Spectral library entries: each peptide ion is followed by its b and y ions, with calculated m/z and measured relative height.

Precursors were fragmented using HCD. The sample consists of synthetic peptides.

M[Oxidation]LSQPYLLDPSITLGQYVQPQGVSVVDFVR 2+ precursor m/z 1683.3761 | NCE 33
175.119  14 (y1)
261.127  52 (b2)
348.159  10 (b3)
421.256  39 (y3)
476.217  18 (b4)
536.283  10 (y4)
635.351  12 (y5)
734.420  7 (y6)
821.452  22 (y7)
849.417  11 (b7)
962.502  7 (b8)
977.541  13 (y9)
1077.529  6 (b9)
1202.629  100 (y22++)
1202.653  100 (y11)
1330.711  23 (y12)
1429.780  19 (y13)
1592.843  12 (y14)
1609.858  5 (y29++)
1720.902  5 (y15)
1777.923  15 (y16)
1891.007  5 (y17)
1992.055  6 (y18)

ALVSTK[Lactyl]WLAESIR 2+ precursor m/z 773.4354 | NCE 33
175.119  49 (y1)
185.128  69 (b2)
284.197  19 (b3)
288.203  86 (y2)
371.229  5 (b4)
375.235  24 (y3)
504.278  17 (y4)
575.315  52 (y5)
586.322  9 (b10++)
688.399  48 (y6)
858.472  5 (b7)
874.478  98 (y7)
1074.594  42 (y8)
1175.642  38 (y9)
1262.674  100 (y10)
1361.742  27 (y11)

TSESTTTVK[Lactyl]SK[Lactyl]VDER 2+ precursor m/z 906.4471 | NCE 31
175.119  62 (y1)
189.087  25 (b2)
304.162  56 (y2)
318.130  16 (b3)
405.162  5 (b4)
419.188  30 (y3)
506.209  4 (b5)
518.257  24 (y4)
603.322  2 (y9++)
704.370  6 (y11++)
708.305  3 (b7)
718.373  21 (y5)
805.405  72 (y6)
807.373  3 (b8)
1005.521  100 (y7)
1104.589  31 (y8)
1205.637  58 (y9)
1306.685  32 (y10)
1407.733  16 (y11)
1494.765  9 (y12)

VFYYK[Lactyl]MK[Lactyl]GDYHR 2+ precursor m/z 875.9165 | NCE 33
175.119  100 (y1)
247.144  47 (b2)
312.178  14 (y2)
410.207  23 (b3)
475.241  39 (y3)
647.290  41 (y5)
752.848  11 (y10++)
847.406  34 (y6)
978.446  70 (y7)
1178.562  39 (y8)
1341.626  22 (y9)
1504.689  20 (y10)

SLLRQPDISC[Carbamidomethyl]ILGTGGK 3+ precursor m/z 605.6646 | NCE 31
131.081  27 (y3++)
147.113  74 (y1)
201.123  51 (b2)
204.134  12 (y2)
261.156  33 (y3)
362.203  21 (y4)
403.215  24 (y8++)
405.727  23 (b7++)
419.225  65 (y5)
446.731  9 (y9++)
462.269  27 (b8++)
503.273  6 (y10++)
505.785  5 (b9++)
532.309  87 (y6)
598.367  38 (b5)
609.313  2 (y12++)
645.393  54 (y7)
673.343  3 (y13++)
695.420  4 (b6)
805.424  43 (y8)
806.430  23 (b15++)
807.935  26 (y15++)
810.447  100 (b7)
892.456  71 (y9)
923.531  32 (b8)
1005.540  8 (y10)
1010.563  6 (b9)
1120.567  1 (y11)
1170.594  7 (b10)
1283.678  1 (b11)

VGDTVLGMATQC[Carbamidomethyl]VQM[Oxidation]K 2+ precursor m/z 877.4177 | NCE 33
147.113  17 (y1)
157.097  14 (b2)
272.124  52 (b3)
294.148  24 (y2)
373.172  100 (b4)
422.207  24 (y3)
472.240  35 (b5)
521.275  25 (y4)
585.324  8 (b6)
642.346  5 (b7)
844.423  10 (b9)
1169.511  26 (y10)

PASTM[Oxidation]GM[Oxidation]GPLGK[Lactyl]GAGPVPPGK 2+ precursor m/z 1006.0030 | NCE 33
147.113  4 (y1)
169.097  2 (b2)
204.134  5 (y2)
301.187  17 (y3)
398.240  100 (y4)
651.382  5 (y7)
779.441  6 (y9)
1036.579  4 (y11)
1246.715  3 (y13)
1303.737  3 (y14)

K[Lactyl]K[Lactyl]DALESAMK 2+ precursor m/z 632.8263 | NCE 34
147.113  60 (y1)
278.153  27 (y2)
283.136  6 (y5++)
349.190  14 (y3)
401.239  18 (b2)
436.222  27 (y4)
516.266  23 (b3)
565.265  13 (y5)
587.304  9 (b4)
678.349  12 (y6)
749.386  19 (y7)
864.413  100 (y8)
1064.529  31 (y9)

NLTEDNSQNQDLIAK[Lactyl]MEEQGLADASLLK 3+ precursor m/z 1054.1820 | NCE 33
147.113  30 (y1)
228.134  32 (b2)
260.197  24 (y2)
329.182  13 (b3)
373.281  24 (y3)
460.313  43 (y4)
531.350  42 (y5)
646.377  39 (y6)
717.414  52 (y7)
830.498  21 (y8)
887.520  100 (y9)
902.385  11 (b8)
1015.578  24 (y10)
1144.621  41 (y11)
1259.513  32 (b11)
1273.663  54 (y12)
1372.598  16 (b12)
1404.704  48 (y13)
1485.682  11 (b13)
1556.719  10 (b14)
1604.820  14 (y14)
1675.857  24 (y15)

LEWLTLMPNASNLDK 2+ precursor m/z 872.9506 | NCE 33
147.113  6 (y1)
243.134  27 (b2)
262.140  5 (y2)
375.224  2 (y3)
429.213  27 (b3)
429.719  1 (y8++)
489.267  11 (y4)
495.240  2 (y9++)
542.297  6 (b4)
576.299  15 (y5)
643.345  5 (b5)
647.336  11 (y6)
756.429  2 (b6)
761.379  6 (y7)
858.432  100 (y8)
989.472  45 (y9)
1102.556  19 (y10)
1203.604  33 (y11)
1316.688  9 (y12)
1502.767  2 (y13)